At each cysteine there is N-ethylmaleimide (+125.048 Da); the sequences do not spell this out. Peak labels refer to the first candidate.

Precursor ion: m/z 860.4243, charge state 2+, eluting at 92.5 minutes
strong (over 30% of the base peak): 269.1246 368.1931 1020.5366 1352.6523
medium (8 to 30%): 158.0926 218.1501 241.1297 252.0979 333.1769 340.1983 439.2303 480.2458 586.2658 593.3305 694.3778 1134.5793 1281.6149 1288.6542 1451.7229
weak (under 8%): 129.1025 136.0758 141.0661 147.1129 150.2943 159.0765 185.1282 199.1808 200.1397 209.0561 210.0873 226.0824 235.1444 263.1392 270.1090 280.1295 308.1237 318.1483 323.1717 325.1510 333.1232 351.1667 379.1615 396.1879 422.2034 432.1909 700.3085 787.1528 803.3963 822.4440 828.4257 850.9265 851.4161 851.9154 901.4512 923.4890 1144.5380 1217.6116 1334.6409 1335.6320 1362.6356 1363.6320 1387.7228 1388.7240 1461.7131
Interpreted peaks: 147.1129 is y1 +K | 218.1501 is y2 +A | 333.1769 is y3 +D | 480.2458 is y4 +F | 593.3305 is y5 +I | 694.3778 is y6 +T | 822.4440 is y7 +Q | 923.4890 is y8 +T | 1020.5366 is y9 +P | 1134.5793 is y10 +N | 1281.6149 is y11 +M[Oxidation] | 1352.6523 is y12 +A | 1451.7229 is y13 +V | 141.0661 is b1 +[Delta:H(2)C(2)]-N | 269.1246 is b2 +Q | 368.1931 is b3 +V | 439.2303 is b4 +A | 586.2658 is b5 +M[Oxidation] | 700.3085 is b6 +N | 129.1025 is y1-18 | 200.1397 is y2-18 | 1217.6116 is y11-64 | 1288.6542 is y12-64 | 1334.6409 is y12-18 | 1335.6320 is y12-17 | 1387.7228 is y13-64 | 252.0979 is b2-17 | 351.1667 is b3-17 | 422.2034 is b4-17 | 241.1297 is a2 | 340.1983 is a3 | 828.4257 is precursor-64^2 | 851.4161 is precursor-18^2 | 851.9154 is precursor-17^2 | 318.1483 is int VAM[Oxidation] | 333.1232 is int AM[Oxidation]N | 432.1909 is int VAM[Oxidation]N | 1388.7240 is y13-64 isotope
Peptide candidates:
- [Delta:H(2)C(2)]-NQVAM[Oxidation]NPTQTIFDAK: moderate

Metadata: In terms of species, the sample is from Drosophila melanogaster. Sample details: strain: S2R+; material: cells; silac mix: Hakai knockdown (heavy) vs lacZ control knockdown (light), forward. Enzymatic digestion was performed using trypsin. MS/MS on Q Exactive Plus, fragmentation by HCD.